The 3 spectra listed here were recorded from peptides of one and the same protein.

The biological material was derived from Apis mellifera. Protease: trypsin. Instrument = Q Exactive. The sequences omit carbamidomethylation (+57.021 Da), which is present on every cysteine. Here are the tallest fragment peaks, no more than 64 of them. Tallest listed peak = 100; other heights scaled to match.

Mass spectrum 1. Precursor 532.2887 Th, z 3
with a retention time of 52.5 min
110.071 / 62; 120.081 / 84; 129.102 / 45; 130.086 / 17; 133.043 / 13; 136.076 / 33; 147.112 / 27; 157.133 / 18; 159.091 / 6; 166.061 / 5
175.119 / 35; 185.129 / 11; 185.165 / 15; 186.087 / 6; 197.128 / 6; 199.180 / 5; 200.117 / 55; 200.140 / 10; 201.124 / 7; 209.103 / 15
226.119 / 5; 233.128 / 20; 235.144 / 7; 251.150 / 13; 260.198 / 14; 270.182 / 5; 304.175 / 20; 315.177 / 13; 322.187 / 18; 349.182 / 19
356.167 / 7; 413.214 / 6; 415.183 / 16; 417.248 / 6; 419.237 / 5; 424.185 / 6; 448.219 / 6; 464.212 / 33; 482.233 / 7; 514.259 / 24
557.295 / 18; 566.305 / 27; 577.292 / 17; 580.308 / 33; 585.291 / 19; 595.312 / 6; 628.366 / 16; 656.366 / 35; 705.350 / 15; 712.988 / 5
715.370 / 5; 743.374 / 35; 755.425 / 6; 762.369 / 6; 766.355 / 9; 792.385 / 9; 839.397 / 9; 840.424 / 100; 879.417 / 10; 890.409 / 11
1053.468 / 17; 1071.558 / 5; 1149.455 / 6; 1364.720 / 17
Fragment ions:
* 840.424 = y6
* 200.117 = y3-H2O^2
* 743.374 = y5
* 175.119 = y1
* 656.366 = b6
* 580.308 = y4
* 136.076 = imm. Y
* 557.295 = b5
* 415.183 = ADEV internal
* 628.366 = a6
* 424.185 = PYY internal
* 417.248 = y3
* 755.425 = b7
Call: KIADEVVPYYLER
Est. probability: 99%
Probable second peptide in the scan: HALPFFSSQIDSSR (3+), giving b2 209.103, b3 322.187, y3 349.182, y4 464.212, b5 566.305, y5 577.292, y6 705.350, y7 792.385, y8 879.417

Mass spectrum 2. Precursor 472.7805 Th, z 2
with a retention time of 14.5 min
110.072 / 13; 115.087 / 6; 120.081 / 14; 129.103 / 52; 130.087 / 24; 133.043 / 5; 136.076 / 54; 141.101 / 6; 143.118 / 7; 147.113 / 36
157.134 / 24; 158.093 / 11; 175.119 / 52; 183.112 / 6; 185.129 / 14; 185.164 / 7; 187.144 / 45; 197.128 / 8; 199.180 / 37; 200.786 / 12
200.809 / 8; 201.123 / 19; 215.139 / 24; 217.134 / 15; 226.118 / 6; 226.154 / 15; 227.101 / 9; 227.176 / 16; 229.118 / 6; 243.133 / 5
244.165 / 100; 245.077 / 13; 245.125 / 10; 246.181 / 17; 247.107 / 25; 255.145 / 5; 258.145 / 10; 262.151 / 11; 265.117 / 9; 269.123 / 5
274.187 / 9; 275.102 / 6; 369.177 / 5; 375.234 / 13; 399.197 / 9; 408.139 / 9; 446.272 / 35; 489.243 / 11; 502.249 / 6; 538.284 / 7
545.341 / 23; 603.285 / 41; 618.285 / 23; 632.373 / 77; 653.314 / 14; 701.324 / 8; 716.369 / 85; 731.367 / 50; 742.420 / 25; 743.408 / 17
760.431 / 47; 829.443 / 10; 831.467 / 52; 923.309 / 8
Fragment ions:
* 632.373 = y6
* 831.467 = y8
* 175.119 = y1
* 760.431 = y7
* 446.272 = y4
* 742.420 = y7-H2O
* 157.134 = a2
* 545.341 = y5
* 743.408 = y7-NH3
* 185.129 = b2
* 375.234 = y3
* 158.093 = y1-NH3
* 262.151 = y2
* 258.145 = SVA internal
* 245.125 = y2-NH3
Call: IAQSVAISR
Est. probability: 99%

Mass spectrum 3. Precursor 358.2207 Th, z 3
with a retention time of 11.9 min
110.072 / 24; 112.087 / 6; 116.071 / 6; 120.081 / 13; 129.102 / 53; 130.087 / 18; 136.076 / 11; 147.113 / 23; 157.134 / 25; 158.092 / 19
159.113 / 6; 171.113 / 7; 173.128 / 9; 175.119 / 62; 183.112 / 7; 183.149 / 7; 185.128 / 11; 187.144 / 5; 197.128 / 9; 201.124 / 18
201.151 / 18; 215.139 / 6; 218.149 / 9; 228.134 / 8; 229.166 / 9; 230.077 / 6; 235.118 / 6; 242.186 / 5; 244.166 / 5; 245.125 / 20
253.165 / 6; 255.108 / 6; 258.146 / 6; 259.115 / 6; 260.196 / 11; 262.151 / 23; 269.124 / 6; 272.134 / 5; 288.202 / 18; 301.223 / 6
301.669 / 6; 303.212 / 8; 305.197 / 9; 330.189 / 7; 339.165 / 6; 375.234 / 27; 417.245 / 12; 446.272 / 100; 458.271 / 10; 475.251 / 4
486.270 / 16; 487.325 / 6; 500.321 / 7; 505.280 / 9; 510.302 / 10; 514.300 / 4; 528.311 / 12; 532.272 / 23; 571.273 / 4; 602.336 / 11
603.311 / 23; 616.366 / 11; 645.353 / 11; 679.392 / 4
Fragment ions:
* 446.272 = y4
* 175.119 = y1
* 375.234 = y3
* 262.151 = y2
* 245.125 = y2-NH3
* 158.092 = y1-NH3
* 528.311 = b5
* 510.302 = b5-H2O
* 500.321 = a5
* 258.146 = SVA internal
* 112.087 = imm. R-NH3
* 242.186 = b2
Call: KIAQSVAISR
Est. probability: 99%

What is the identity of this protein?
glutathione transferase (LOC552283, A0A7M7L0F8).

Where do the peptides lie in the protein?
KIAQSVAISR (288-297), IAQSVAISR (289-297), KIADEVVPYYLER (347-359).

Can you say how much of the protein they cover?
They cover 5% of the protein, 23 of its 430 residues.